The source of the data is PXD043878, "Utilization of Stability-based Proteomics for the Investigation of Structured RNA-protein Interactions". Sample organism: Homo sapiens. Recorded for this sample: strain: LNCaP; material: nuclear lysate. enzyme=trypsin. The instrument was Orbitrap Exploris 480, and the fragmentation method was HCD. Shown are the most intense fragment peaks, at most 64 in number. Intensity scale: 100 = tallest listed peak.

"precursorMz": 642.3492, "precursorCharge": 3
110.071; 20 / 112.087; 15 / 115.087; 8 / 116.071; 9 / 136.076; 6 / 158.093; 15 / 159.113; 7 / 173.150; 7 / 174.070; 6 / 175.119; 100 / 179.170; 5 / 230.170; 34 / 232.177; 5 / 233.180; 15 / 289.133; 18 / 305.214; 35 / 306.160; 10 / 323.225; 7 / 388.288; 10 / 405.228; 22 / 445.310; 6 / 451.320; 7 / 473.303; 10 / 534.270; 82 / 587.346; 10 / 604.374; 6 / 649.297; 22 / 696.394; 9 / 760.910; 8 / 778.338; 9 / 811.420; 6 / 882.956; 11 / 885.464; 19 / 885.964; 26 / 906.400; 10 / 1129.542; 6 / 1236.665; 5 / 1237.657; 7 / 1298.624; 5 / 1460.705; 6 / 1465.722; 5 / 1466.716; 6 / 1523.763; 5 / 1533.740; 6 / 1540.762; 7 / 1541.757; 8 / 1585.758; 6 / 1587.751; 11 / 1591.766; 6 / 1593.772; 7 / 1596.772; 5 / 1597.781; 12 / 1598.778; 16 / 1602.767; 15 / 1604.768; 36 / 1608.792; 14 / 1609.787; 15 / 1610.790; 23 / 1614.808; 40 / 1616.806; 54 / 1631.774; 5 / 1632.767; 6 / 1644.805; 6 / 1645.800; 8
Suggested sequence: (tmtpro)-PANK(tmtpro)QEDEVMR
P(correct): 99%
Next best: nothing close
Modifications: a TMTpro tag on the N-terminus and a TMTpro tag on K4 | Molecular formula: C69[13C]14H139N19[15N]4O26S | Calculated monoisotopic mass: 1924.0333 Da | Intensity explained: 40% | Bond coverage: 9 of 10 | Protein: Actin-related protein 2/3 complex subunit 3 (ARPC3, O15145) | Residues: 120-130 | Taxon: Homo sapiens
Peak assignments:
immonium R-NH3	112.09
y1-NH3	158.09
y1	175.12
y2-NH3	289.13
cleaved tag	305.21
y2	306.16
y3	405.23
a2	445.31
b2	473.30
y4	534.27
b3	587.35
y5	649.30
b7(2+)	696.39
b8(2+)	760.91
y6	778.34
y7	906.40